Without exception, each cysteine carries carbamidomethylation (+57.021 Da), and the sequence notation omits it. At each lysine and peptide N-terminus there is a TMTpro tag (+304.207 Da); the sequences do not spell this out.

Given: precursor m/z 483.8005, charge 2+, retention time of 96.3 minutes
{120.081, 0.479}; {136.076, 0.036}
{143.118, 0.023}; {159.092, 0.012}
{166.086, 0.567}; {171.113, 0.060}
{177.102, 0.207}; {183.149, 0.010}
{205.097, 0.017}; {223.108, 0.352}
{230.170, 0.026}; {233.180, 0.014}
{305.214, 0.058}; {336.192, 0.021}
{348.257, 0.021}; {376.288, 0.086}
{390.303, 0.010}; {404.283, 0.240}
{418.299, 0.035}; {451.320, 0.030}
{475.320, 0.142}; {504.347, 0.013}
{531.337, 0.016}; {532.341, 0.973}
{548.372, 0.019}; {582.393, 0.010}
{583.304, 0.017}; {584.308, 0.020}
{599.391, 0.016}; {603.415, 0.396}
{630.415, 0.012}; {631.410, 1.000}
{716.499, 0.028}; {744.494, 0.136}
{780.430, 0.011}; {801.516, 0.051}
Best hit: VAGVLGF
Posterior probability: 0.99
Calculated monoisotopic mass: 965.5871 Da
Precursor mass error: -0.6 ppm
Taxon: Rattus norvegicus
Observed mass: 965.586 Da
Fragment ions: 120.081 = imm F, 143.118 = internal-LG-CO, 166.086 = y1, 171.113 = internal-LG, 205.097 = y2-H2O, 223.108 = y2, 305.214 = tag ion, 336.192 = y3, 376.288 = a1, 404.283 = b1, 475.320 = b2, 504.347 = a3, 532.341 = b3, 603.415 = a4, 631.410 = b4, 716.499 = a5, 744.494 = b5, 801.516 = b6

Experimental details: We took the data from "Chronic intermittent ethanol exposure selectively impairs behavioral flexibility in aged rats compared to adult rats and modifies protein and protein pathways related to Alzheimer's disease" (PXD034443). The sample under study is from Rattus norvegicus. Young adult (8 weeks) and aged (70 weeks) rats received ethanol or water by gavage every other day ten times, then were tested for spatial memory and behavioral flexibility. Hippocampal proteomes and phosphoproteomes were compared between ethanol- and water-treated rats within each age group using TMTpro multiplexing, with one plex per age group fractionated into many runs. The sample: material: hippocampus; time: aged (70 weeks old at start); tmt mix: ethanol gavage and water gavage rats; fraction: 15. Protease for the digest: trypsin. The instrument used was Q Exactive HF.